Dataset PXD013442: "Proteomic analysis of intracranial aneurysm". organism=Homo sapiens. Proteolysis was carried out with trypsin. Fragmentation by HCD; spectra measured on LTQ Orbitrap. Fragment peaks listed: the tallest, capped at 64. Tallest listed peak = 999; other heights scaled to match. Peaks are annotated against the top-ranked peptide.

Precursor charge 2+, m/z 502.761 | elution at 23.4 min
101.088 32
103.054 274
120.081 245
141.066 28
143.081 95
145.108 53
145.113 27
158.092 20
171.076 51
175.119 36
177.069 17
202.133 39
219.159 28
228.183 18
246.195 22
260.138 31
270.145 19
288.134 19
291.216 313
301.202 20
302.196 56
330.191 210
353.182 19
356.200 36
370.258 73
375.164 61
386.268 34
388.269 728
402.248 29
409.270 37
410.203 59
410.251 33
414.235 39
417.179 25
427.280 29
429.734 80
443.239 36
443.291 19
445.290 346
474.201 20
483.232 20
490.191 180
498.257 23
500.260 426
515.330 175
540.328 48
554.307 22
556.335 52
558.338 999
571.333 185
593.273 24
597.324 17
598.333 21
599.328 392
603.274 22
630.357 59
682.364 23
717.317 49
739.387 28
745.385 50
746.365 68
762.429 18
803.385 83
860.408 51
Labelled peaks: 490.19 [b3] | 515.33 [y4] | 375.16 [b2] | 630.36 [y5] | 145.11 [tag ion] | 745.39 [y6] | 717.32 [b5] | 175.12 [y1] | 260.14 [b1] | 402.25 [y3] | 603.27 [b4] | 158.09 [y1-NH3]
Candidates:
1) (+144.10)-DDDLNLR (confidence 90%)
Mods: an iTRAQ 4-plex tag on the N-terminus | Molecular formula: C38[13C]3H69N12[15N]O16 | Bonds covered: 6 of 6 | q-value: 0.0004 | Taxon: Homo sapiens | Neutral mass: 1003.507 Da | Stretches of unproven order: none